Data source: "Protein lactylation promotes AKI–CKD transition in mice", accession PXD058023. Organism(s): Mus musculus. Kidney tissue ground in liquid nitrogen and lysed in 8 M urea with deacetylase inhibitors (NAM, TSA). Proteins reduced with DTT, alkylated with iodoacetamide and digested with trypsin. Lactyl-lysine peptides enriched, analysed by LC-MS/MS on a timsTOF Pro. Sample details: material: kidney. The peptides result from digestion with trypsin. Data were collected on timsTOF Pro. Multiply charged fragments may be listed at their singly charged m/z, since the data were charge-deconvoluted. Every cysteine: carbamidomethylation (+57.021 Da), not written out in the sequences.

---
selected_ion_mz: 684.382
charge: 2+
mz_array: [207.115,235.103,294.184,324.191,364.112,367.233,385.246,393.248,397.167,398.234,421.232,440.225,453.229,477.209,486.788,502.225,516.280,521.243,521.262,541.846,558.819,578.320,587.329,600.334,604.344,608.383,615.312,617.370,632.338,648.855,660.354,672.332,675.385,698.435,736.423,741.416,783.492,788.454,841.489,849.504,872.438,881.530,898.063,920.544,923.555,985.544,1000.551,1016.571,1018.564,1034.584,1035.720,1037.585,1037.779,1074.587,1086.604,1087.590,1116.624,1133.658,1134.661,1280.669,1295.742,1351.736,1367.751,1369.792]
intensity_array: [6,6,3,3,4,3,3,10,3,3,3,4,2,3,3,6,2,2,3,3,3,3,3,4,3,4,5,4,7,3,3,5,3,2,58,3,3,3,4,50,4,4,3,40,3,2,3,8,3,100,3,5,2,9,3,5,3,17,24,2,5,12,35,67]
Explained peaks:
- a2, 207.115
- b2, 235.103
- y2, 294.184
- y3, 393.248
- b5-17, 502.225
- y9-17^2+, 558.819
- a6, 604.344
- b6-17, 615.312
- b6, 632.338
- y10^2+, 648.855
- precursor-18^2+, 675.385
- y5, 736.423
- y6, 849.504
- y7, 920.544
- y8-18, 1016.571
- y8, 1034.584
- b9, 1074.587
- y9-17, 1116.624
- y9, 1133.658
- precursor, 1367.751
Hits: {"AYVNAIEK[hydroxyisobutyryl]VFK": "very likely, 90%"}
PTMs: hydroxyisobutyrylation on K8 | Formula: C65H102N14O18 | Calculated monoisotopic mass: 1366.7497 Da | Cleavages seen: 8 of 10 | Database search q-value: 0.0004 | From protein: Glutamate dehydrogenase 1, mitochondrial (Glud1, P26443) | Residues: 538-548 | Precursor neutral mass: 1366.749 Da | Cleavage: one end was not made by the enzyme